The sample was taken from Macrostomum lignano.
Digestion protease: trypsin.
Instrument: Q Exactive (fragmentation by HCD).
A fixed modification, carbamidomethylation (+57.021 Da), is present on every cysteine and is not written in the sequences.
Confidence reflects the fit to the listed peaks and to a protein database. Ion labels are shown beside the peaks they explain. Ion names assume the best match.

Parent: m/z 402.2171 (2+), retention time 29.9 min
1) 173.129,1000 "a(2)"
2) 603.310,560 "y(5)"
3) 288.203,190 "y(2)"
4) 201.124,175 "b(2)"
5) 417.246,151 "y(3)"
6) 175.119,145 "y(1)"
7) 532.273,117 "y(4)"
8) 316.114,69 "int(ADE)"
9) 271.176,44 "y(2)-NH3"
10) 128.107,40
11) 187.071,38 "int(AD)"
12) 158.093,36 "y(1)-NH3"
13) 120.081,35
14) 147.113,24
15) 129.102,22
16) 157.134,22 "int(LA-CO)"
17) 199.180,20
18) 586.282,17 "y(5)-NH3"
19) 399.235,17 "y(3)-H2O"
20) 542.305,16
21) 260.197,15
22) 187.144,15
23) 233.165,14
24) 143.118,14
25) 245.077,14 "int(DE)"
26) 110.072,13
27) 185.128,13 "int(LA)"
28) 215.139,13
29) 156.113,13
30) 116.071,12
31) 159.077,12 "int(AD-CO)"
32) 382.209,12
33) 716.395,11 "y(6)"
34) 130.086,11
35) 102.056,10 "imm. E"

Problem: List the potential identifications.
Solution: SLADEIR
Posterior probability: 99%

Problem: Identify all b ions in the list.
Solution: b2.

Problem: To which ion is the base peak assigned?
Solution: m/z 173.129 is a(2): the first 2 residues (SL), charge 1+, minus CO.